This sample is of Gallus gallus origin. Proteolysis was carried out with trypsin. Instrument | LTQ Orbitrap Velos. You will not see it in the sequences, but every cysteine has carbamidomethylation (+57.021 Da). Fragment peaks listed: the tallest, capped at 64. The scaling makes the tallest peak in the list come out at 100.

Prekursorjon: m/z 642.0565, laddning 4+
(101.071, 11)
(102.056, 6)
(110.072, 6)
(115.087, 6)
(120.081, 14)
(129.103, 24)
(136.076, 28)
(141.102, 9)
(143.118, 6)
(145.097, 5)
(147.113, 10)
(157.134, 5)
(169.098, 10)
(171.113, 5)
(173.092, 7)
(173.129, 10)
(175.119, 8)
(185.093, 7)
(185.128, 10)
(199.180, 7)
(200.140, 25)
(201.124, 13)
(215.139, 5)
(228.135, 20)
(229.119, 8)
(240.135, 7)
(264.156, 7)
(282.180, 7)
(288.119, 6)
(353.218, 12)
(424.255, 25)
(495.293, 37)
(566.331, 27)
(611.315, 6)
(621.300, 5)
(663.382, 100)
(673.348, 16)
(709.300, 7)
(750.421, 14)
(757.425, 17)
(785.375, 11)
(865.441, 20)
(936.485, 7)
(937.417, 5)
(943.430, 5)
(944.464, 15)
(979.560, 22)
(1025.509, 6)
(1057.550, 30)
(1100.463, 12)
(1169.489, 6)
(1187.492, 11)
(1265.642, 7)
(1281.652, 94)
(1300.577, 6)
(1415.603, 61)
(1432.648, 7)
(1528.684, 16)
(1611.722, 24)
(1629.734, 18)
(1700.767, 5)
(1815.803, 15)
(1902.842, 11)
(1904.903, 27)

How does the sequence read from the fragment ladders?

Converting the precursor at m/z 642.0565 (4+) to neutral mass gives 2564.197 Da.

y series, reading in from the C-terminus, initial value water plus a proton (19.018):
y1 185.128: +166.110 = R(+10.01)
y2 282.180: +97.052 = P
y3 353.218: +71.038 = A
y4 424.255: +71.037 = A
y5 495.293: +71.038 = A
y6 566.331: +71.038 = A
y7 663.382: +97.051 = P
y8 750.421: +87.039 = S
y9 865.441: +115.020 = D
y10 936.485: +71.044 = A
y? 1265.642: +329.157 = a gap, left open
Difference between MH+ and the last y ion: 1299.56 = a gap, left open

b series | from N-terminus | start H+ (1.007):
b? 1100.463: +1099.456 = a gap, left open
b? 1187.492: +87.029 = S
b? 1300.577: +113.085 = L/I
b? 1415.603: +115.026 = D
b? 1528.684: +113.081 = L/I
b? 1629.734: +101.050 = T
b? 1700.767: +71.033 = A
b? 1815.803: +115.036 = D
b? 1902.842: +87.039 = S

That gives [1099.456]SLDLTADSPAAAAPR(+10); these steps do not settle the rest. L is written for L/I.

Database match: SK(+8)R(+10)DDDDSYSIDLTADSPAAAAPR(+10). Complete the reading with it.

The gap of 1099.456 is SK(+8)R(+10)DDDDSY, calculated 1099.454.
Peptide mass: 2564.198 Da (calculated).

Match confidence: very high
Assignments: 185.13 (y1 +R(+10)); 282.18 (y2 +P); 353.22 (y3 +A); 424.26 (y4 +A); 495.29 (y5 +A); 566.33 (y6 +A); 663.38 (y7 +P); 750.42 (y8 +S); 865.44 (y9 +D); 936.49 (y10 +A); 1265.64 (y13 +DLT); 169.10 (b4+++); 1100.46 (b9); 1187.49 (b10 +S); 1300.58 (b11 +I); 1415.60 (b12 +D); 1528.68 (b13 +L); 1629.73 (b14 +T); 1700.77 (b15 +A); 1815.80 (b16 +D); 1902.84 (b17 +S); 1169.49 (b10-H2O); 1611.72 (b14-H2O); 145.10 (TA-CO internal); 173.09 (TA internal); 173.13 (SI-CO internal); 185.09 (SP internal); 201.12 (SI internal); 215.14 (LT internal); 229.12 (ID internal); 240.14 (PAA internal); 288.12 (TAD internal); 136.08 (Y immonium)